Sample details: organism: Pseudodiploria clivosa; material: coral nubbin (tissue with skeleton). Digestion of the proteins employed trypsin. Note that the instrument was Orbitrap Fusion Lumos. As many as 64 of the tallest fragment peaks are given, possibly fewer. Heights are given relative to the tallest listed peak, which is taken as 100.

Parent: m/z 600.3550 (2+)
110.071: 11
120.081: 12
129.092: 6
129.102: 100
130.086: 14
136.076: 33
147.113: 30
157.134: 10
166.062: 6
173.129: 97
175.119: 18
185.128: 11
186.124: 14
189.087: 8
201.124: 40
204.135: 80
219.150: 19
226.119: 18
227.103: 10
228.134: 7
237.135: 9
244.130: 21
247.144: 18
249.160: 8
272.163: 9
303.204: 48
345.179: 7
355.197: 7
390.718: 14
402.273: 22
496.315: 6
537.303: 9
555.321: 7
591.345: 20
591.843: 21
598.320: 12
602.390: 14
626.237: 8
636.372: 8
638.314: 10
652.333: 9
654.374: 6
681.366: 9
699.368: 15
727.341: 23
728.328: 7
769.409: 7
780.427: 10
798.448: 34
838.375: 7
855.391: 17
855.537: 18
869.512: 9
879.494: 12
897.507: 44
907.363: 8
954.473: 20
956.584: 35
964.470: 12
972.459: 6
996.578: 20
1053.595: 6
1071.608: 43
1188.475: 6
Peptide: KN(deam)TGPVTVVVGK
Est. probability: 99%
Modifications: deamidation on N2
Share of listed intensity explained: 71%
Bonds covered: 9 of 11
Neutral mass: 1198.695 Da
Interpreted peaks: 129.102 [y1-H2O], 130.086 [y1-NH3], 147.113 [y1], 173.129 [int. VT-CO], 186.124 [y2-H2O], 201.124 [int. VT], 204.135 [y2], 226.119 [b2-H2O], 227.103 [b2-NH3], 244.130 [b2], 303.204 [y3], 345.179 [b3], 355.197 [int. TGPV], 390.718 [b8-H2O^2], 402.273 [y4], 496.315 [int. PVTVV], 591.345 [precursor-H2O^2], 591.843 [precursor-NH3^2], 598.320 [b6], 602.390 [y6], 681.366 [b7-H2O], 699.368 [b7], 780.427 [b8-H2O], 798.448 [b8], 855.537 [y9], 869.512 [a9], 879.494 [b9-H2O], 897.507 [b9], 956.584 [y10], 996.578 [b10], 1053.595 [b11], 1071.608 [y11]